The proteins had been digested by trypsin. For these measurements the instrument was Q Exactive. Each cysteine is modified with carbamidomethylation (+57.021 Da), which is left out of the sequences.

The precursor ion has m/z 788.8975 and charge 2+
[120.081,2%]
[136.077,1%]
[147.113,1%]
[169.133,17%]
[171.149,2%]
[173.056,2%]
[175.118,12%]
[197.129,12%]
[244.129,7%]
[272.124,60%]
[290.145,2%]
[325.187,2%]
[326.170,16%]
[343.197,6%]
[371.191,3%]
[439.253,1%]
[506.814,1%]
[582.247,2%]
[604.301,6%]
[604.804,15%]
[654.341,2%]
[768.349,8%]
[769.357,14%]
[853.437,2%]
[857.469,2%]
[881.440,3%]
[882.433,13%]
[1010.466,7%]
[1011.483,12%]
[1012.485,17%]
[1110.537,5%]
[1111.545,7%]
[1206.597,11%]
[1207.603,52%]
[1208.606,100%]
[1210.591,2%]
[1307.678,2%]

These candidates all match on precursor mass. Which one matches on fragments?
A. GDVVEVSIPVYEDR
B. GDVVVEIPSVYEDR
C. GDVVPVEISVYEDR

GDVVPVEISVYEDR (C). Matched fragment ions of the b and y series: 7 for A, 8 for B and 10 for C.

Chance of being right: 0.99
Peaks accounted for: y1 (175.118); y2 (290.145); y4 (582.247); y6 (768.349); y7 (881.440); y8 (1010.466); y10 (1206.597); b2 (173.056); b3 (272.124); b4 (371.191); a3 (244.129); a4 (343.197); int(PVE) (326.170); int(PVEI) (439.253); imm. Y (136.077)